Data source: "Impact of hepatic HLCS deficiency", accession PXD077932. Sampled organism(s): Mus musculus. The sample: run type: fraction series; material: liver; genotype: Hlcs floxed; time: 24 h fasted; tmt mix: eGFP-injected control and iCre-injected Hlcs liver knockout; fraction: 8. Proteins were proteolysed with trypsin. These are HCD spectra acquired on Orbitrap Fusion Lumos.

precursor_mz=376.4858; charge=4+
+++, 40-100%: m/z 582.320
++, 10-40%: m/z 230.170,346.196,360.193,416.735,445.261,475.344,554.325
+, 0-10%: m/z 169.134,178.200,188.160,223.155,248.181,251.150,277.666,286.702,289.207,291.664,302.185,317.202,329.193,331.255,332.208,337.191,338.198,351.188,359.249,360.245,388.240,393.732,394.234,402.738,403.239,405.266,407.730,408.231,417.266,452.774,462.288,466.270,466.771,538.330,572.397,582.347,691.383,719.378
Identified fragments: 582.320 = b4, 360.193 = b5++, 554.325 = a4, 475.344 = y2, 445.261 = b3, 230.170 = whole tag, 416.735 = b6++, 572.397 = y3, 388.240 = b2, 317.202 = b1, 223.155 = int. HL-CO, 351.188 = b5-H2O++, 251.150 = int. HL, 719.378 = b5, 291.664 = b4++, 286.702 = y3++, 359.249 = y1-NH3, 360.245 = a2, 407.730 = b6-H2O++, 466.270 = b7++, 417.266 = a3, 691.383 = a5, 289.207 = a1
Candidate peptides:
1. [+229.1629]-SAGHHLVPVK[+229.1629]: high
Modified residues: a TMT 6/10/11-plex tag on the N-terminus and a TMT 6/10/11-plex tag on K10
Error: +0.4 ppm
Matched intensity: 76%
Bond coverage: 8 of 9
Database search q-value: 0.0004
Protein match: Xaa-Pro aminopeptidase 1 (Xpnpep1, Q6P1B1)
Organism: Mus musculus
Order not fixed by the main ion series: V9-K10